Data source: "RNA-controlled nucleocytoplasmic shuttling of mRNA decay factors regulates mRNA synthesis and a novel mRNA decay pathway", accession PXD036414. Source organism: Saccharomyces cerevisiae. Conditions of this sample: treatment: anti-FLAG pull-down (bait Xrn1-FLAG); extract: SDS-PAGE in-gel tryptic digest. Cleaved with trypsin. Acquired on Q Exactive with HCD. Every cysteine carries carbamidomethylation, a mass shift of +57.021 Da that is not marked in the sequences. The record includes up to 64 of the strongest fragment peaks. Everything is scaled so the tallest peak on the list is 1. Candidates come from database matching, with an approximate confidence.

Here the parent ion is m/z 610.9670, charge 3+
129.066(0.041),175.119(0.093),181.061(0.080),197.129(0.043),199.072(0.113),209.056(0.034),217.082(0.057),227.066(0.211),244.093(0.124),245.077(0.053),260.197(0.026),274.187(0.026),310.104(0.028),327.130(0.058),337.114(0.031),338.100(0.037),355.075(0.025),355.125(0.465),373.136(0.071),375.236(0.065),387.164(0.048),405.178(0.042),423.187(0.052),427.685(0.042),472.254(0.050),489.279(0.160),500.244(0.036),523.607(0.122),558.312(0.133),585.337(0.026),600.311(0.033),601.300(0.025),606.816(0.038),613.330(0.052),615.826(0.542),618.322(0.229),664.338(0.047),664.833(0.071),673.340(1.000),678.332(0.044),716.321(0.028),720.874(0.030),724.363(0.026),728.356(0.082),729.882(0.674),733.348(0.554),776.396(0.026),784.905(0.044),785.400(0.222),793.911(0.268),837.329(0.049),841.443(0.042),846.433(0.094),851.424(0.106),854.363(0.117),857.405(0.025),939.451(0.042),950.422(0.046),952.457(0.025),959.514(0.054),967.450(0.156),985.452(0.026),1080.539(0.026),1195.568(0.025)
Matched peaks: y1 at 175.119; y2 at 274.187; y3 at 375.236; y4 at 489.279; y5 at 618.322; y6 at 733.348; y7 at 846.433; y8 at 959.514; y9(2+) at 558.312; y10(2+) at 615.826; y11(2+) at 673.340; y12(2+) at 729.882; y13(2+) at 793.911; y14(2+) at 851.424; b2 at 245.077; b3 at 373.136; b8 at 985.452; y4-17 at 472.254; y5-18 at 600.311; y5-17 at 601.300; y6-17 at 716.321; y10-18(2+) at 606.816; y11-18(2+) at 664.338; y11-17(2+) at 664.833; y12-18(2+) at 720.874; y13-18(2+) at 784.905; y13-17(2+) at 785.400; b2-18 at 227.066; b3-18 at 355.125; b7-18 at 854.363; b7-18(2+) at 427.685; b8-18 at 967.450; b9-18 at 1080.539; b10-18 at 1195.568; a2 at 217.082; DQ internal at 244.093; DDR internal at 387.164; LDDR internal at 500.244
Interpretation: EDQLDDRLIDENTVR, probability 99%
Error: +2.0 ppm | Matched intensity: 83% | Cleavages seen: 14 of 14 | From protein: RNA polymerase-associated protein LEO1 (LEO1, P38439) | Protein positions: 204-218 | Organism: Saccharomyces cerevisiae | Order not shown by the fragments: none